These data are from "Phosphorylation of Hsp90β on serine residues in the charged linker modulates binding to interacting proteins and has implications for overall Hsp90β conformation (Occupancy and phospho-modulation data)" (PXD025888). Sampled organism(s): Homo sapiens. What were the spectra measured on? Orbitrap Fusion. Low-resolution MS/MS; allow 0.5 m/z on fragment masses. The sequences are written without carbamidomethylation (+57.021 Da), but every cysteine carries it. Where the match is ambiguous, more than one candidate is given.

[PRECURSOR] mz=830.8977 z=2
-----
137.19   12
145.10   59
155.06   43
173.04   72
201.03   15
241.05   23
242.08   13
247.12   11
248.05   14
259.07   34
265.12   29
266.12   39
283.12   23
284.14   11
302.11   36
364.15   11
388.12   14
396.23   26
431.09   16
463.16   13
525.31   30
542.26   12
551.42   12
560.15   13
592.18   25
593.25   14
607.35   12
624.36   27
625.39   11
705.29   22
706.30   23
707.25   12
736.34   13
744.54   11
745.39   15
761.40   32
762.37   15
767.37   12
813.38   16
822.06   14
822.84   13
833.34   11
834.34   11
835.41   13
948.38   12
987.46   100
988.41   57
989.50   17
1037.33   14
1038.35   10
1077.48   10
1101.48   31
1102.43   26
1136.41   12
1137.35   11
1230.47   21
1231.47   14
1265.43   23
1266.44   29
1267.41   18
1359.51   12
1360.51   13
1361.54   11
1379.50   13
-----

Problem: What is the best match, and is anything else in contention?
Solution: {"TAEEENPEHVEIQK(+8.01)": "confident"}

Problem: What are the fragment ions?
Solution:
- 145.10: a2
- 155.06: y1
- 173.04: b2
- 265.12: y2-H2O
- 266.12: y2-NH3
- 283.12: y2
- 302.11: b3
- 396.23: y3
- 431.09: b4
- 525.31: y4
- 542.26: b5-H2O or y9-H2O^2
- 551.42: y9^2
- 560.15: b5
- 607.35: y5-NH3
- 624.36: y5
- 625.39: y5 M+1
- 761.40: y6
- 762.37: y6 M+1
- 822.06: parent-H2O^2
- 987.46: y8
- 988.41: y8 M+1
- 1037.33: b9
- 1038.35: b9 M+1
- 1101.48: y9
- 1102.43: y9 M+1
- 1136.41: b10
- 1137.35: b10 M+1
- 1230.47: y10
- 1231.47: y10 M+1
- 1265.43: b11
- 1359.51: y11
- 1360.51: b12-H2O

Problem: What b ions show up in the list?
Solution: b2, b3, b4, b5, b9, b10 and b11.

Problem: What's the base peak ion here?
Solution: m/z 987.46 = y8; the last 8 residues (PEHVEIQK), charge 1+.